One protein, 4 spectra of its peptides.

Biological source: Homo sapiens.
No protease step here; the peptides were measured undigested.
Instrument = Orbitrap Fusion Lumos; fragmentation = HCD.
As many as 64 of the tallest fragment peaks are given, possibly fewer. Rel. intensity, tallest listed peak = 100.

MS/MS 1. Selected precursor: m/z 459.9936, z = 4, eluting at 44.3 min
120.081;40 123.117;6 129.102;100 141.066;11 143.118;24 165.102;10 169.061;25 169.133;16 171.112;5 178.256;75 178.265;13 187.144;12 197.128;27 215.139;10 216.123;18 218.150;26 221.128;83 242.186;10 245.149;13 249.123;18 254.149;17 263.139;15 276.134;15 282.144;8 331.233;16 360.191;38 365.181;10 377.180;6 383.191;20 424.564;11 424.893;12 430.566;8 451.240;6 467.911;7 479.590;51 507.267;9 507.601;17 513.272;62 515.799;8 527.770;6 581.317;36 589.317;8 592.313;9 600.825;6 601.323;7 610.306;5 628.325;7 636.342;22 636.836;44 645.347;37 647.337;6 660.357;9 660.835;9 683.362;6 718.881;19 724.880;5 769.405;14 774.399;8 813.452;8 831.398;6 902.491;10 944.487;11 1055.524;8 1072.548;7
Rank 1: EGLTFQMKKNAEELKA - 99%
Assignments: 120.08 imm F, 169.06 b2-H2O, 218.15 y2, 282.14 b3-H2O, 331.23 y3, 377.18 int(TFQ), 383.19 b4-H2O, 430.57 y11(3+), 479.59 y12(3+), 513.27 y13(3+), 515.80 y9(2+), 581.32 y10(2+), 589.32 y5, 636.34 y11-H2O(2+), 636.84 y11-NH3(2+), 645.35 y11(2+), 660.36 y6, 718.88 y12(2+), 769.41 y13(2+), 774.40 y7, 902.49 y8

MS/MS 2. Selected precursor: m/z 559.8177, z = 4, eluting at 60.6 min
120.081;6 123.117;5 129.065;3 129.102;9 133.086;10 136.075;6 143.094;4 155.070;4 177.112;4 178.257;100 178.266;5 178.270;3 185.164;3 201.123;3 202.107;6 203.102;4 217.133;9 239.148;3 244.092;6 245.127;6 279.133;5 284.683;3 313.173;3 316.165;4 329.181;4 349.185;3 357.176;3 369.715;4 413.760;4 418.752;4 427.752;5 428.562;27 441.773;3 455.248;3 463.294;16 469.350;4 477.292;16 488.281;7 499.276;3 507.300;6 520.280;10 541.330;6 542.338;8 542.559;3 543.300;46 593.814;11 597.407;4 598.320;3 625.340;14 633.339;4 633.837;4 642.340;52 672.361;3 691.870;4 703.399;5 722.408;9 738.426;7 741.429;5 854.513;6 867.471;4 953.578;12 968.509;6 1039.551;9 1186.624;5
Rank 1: AGDLQKKLVPFATELHERLA - 99%
Assignments: 120.08 imm F, 129.07 b2, 217.13 int(PF-CO), 244.09 b3, 245.13 int(PF), 313.17 y5(2+), 316.17 int(PFA), 329.18 a4, 357.18 b4, 369.72 y6(2+), 418.75 b8-H2O(2+), 427.75 b8(2+), 428.56 y11(3+), 469.35 int(KKLV), 477.29 b9(2+), 488.28 y4, 499.28 y13(3+), 520.28 y9(2+), 593.81 y10(2+), 625.34 y5, 633.34 y11-H2O(2+), 633.84 y11-H2O(2+) isotope, 642.34 y11(2+), 691.87 y12(2+), 703.40 y18(3+), 722.41 y19(3+), 738.43 y6, 741.43 b7, 854.51 b8, 867.47 y7, 953.58 b9, 968.51 y8, 1039.55 y9, 1186.62 y10

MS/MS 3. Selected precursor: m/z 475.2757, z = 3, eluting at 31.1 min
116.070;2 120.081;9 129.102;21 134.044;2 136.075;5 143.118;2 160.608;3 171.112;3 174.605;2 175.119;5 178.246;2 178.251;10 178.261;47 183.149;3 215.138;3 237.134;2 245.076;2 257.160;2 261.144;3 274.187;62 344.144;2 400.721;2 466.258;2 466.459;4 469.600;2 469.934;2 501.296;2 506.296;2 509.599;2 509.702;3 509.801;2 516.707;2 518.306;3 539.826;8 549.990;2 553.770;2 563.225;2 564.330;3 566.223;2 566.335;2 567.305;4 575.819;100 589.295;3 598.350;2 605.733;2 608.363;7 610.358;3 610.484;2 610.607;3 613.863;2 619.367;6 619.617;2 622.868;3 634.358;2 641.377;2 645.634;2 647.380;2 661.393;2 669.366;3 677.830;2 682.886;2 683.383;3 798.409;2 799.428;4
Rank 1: RQRLAPLAEDVR - 99%
Assignments: 175.12 y1, 245.08 int(ED), 257.16 y2-NH3, 274.19 y2, 344.14 int(EDV), 469.60 precursor-NH3(3+), 469.93 precursor-NH3(3+) isotope, 518.31 b9(2+), 567.31 b10-NH3(2+), 575.82 b10(2+), 589.30 y5, 608.36 b5-NH3, 634.36 y11(2+), 799.43 y7

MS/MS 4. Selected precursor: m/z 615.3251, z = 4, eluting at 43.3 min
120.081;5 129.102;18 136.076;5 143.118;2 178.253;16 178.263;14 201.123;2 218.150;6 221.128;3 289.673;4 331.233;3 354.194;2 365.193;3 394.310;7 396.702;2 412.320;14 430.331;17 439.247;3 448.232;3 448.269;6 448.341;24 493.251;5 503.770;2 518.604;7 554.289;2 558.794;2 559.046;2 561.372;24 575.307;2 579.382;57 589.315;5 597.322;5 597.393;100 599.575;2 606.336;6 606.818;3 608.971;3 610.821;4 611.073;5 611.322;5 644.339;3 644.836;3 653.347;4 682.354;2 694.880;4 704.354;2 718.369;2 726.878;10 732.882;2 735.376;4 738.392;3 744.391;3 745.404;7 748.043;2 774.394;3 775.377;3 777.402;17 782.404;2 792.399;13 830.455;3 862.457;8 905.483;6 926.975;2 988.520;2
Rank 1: LNHQLEGLTFQM[+15.9949]KKNAEELKA - 99%
Assignments: 120.08 imm F, 201.12 y2-NH3, 218.15 y2, 331.23 y3, 365.19 b3, 396.70 b7(2+), 493.25 b4, 503.77 b9(2+), 518.60 y13(3+), 575.31 y15(3+), 589.32 y5, 606.34 b5, 610.82 precursor-H2O(4+), 611.07 precursor-NH3(4+), 611.32 precursor-NH3(4+) isotope, 644.34 y11-H2O(2+), 644.84 y11-NH3(2+), 653.35 y11(2+), 694.88 y12-CH4SO(2+), 718.37 y12-NH3(2+), 726.88 y12(2+), 735.38 b6, 744.39 y19(3+), 745.40 y13-CH4SO(2+), 774.39 y7, 775.38 b7-NH3, 777.40 y13(2+), 782.40 y20(3+), 792.40 b7, 830.46 y15-CH4SO(2+), 862.46 y15(2+), 905.48 b8, 926.98 y16(2+), 988.52 b9-H2O

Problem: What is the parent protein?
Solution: Apolipoprotein A-IV (APOA4, P06727).

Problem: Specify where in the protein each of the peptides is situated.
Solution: AGDLQKKLVPFATELHERLA (73-92), LNHQLEGLTFQMKKNAEELKA (234-254), EGLTFQMKKNAEELKA (239-254), RQRLAPLAEDVR (264-275).

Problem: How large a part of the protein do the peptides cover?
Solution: A total of 53 of 396 residues (13%).